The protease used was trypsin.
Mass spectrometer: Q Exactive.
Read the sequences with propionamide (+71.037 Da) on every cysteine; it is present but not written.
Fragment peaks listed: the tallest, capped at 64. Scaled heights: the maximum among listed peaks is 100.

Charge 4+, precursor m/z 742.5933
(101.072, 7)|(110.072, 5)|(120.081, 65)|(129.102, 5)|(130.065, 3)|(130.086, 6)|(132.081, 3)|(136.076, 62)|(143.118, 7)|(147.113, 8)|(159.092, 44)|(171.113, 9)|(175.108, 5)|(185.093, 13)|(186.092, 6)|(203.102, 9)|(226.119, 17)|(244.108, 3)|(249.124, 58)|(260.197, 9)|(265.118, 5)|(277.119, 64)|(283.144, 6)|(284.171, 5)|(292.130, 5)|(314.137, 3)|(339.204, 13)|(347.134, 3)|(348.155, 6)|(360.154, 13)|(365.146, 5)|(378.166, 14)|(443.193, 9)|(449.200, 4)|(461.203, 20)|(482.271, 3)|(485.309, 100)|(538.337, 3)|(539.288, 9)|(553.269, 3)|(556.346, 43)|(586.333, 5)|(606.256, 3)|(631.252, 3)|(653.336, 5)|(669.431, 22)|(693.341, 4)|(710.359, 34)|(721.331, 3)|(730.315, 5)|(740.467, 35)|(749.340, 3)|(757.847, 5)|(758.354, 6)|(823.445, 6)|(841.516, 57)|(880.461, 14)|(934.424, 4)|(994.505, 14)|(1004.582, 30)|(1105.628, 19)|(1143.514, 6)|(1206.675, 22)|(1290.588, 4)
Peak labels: 147.113 (y1+ +K); 284.171 (y2+ +H); 482.271 (y4+ +PT); 539.288 (y5+ +G); 653.336 (y6+ +N); 710.359 (y7+ +G); 823.445 (y8+ +I); 880.461 (y9+ +G); 994.505 (y10+ +N); 757.847 (y15++); 171.113 (b2+ +LG); 1143.514 (b10+); 1290.588 (b11+ +F); 129.102 (y1-H2O+); 130.086 (y1-NH3+); 693.341 (y7-NH3+); 553.269 (y11-NH3++); 749.340 (y15-NH3++); 143.118 (a2+); 101.072 (immonium Q); 110.072 (immonium H); 120.081 (immonium F); 136.076 (immonium Y); 159.092 (immonium W); 758.354 (y15++ isotope)
Suggested sequence: LGWSQYHDVGFYGN(+0.98)GYQNGIGNGPTHK
Posterior probability: 0.90
Molecular formula: C134H183N37O41; Monoisotopic mass: 2966.3372 Da; Error: +2.3 ppm; Bonds covered: 13 of 26; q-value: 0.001; Neutral mass: 2966.344 Da; Residues the ladder does not order: L1-G2, W3-G10, G13-Q17, P24-T25